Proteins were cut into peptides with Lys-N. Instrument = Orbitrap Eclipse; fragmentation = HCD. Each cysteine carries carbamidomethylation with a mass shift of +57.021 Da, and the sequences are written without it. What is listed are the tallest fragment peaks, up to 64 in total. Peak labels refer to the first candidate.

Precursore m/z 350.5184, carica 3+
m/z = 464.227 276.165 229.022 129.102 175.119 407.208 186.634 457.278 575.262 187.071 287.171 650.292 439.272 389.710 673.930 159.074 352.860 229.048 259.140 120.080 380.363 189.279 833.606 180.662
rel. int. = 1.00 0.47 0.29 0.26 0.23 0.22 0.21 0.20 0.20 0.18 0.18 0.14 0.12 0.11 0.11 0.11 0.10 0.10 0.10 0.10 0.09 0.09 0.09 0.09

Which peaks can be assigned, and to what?
* 175.119 = y1
* 187.071 = GE internal
* 259.140 = y2-17
* 276.165 = y2
* 287.171 = b3
* 407.208 = y3
* 439.272 = b5-18
* 457.278 = b5
* 464.227 = y4
* 575.262 = y5-18
* 650.292 = y6

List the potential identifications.
KSAIGEGMTR
Probability: 99%

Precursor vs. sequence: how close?
The error is -0.2 ppm relative to the theoretical m/z of 350.5185.

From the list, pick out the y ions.
y1, y2, y3, y4 and y6.